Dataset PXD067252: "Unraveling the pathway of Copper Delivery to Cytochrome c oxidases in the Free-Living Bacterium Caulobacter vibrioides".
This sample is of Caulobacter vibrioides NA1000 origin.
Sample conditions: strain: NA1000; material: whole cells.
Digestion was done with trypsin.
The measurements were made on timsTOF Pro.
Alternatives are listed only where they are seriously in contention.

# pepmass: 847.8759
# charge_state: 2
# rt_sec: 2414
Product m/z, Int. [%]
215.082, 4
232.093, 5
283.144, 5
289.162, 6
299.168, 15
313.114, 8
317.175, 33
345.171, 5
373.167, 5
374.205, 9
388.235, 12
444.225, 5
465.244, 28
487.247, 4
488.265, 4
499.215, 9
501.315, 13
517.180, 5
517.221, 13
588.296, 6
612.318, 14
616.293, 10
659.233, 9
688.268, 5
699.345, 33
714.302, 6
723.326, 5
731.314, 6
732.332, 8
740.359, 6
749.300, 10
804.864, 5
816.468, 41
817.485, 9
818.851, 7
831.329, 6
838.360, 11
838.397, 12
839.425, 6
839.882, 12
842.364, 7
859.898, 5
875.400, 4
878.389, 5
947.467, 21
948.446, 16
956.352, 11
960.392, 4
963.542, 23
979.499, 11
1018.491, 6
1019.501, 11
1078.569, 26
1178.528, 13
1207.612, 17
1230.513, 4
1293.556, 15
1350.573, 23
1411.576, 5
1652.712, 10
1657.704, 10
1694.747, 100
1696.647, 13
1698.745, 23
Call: SGSLGDC[Carbamidomethyl]ATFSFFGNK [near certain]
Modifications: carbamidomethylation on C7 | Chemical formula: C74H107N19O25S | Precursor mass error: -2.0 ppm | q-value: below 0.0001 | Precursor neutral mass: 1693.737 Da
Peak assignments:
* 465.244 = y(4)
* 612.318 = y(5) +F
* 699.345 = y(6) +S
* 947.467 = y(8) +TF
* 1018.491 = y(9) +A
* 1178.528 = y(10) +C[Carbamidomethyl]
* 1293.556 = y(11) +D
* 1350.573 = y(12) +G
* 732.332 = y(13)²⁺ +L
* 232.093 = b(3) +SGS
* 345.171 = b(4) +L
* 517.221 = b(6) +GD
* 1230.513 = b(12)
* 723.326 = y(13)-H2O²⁺
* 499.215 = b(6)-H2O
* 831.329 = b(9)-H2O
* 1694.747 = prec
Likely co-fragmented peptide: ITSNAEDFPAFIVNR (2+, m/z 847.43): y(2) 289.162, b(5) 487.247, y(4) 501.315, b(6) 616.293, b(7) 731.314, y(7) 816.468, b(8) 878.389, y(8) 963.542, y(9) 1078.569, y(10) 1207.612